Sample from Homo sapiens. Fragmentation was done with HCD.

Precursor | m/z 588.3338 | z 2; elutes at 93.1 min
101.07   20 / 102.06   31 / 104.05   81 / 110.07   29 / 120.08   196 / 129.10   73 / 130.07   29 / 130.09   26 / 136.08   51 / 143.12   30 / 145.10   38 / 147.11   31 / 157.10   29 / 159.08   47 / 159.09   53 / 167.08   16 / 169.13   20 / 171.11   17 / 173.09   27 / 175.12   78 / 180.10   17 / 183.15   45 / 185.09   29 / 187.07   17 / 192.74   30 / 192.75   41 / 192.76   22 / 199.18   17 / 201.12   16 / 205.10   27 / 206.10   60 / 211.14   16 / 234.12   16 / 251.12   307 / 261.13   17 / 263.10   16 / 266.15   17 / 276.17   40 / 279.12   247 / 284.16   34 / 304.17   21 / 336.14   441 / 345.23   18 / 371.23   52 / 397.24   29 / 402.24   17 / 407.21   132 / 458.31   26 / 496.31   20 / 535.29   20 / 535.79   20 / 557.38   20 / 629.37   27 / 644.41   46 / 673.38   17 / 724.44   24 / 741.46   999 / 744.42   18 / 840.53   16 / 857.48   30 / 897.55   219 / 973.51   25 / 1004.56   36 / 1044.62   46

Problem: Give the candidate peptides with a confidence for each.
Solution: MFGVPSVIVAR [0.99]

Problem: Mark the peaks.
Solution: 104.05: M immonium | 120.08: F immonium | 129.10: internal-GV-CO | 143.12: internal-VA-CO | 157.10: internal-GV | 167.08: internal-PS-H2O | 171.11: internal-VA | 175.12: y1 | 185.09: internal-PS | 205.10: internal-FG | 251.12: a2 | 266.15: internal-VPS-H2O | 279.12: b2 | 284.16: internal-VPS | 304.17: internal-FGV | 336.14: b3 | 345.23: y3 | 371.23: y7++ | 397.24: internal-PSVI | 458.31: y4 | 496.31: internal-PSVIV | 557.38: y5 | 644.41: y6 | 724.44: y7-NH3 | 741.46: y7 | 840.53: y8 | 897.55: y9 | 1044.62: y10

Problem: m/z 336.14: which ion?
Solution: m/z 336.14 corresponds to b3, i.e. the first 3 residues (MFG), charge 1+.

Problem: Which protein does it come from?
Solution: Liver carboxylesterase 1 (CES1, P23141), residues 425 to 435.

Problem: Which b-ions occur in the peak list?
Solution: b2 and b3.

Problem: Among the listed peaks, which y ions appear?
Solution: y1, y3, y4, y5, y6, y7, y8, y9 and y10.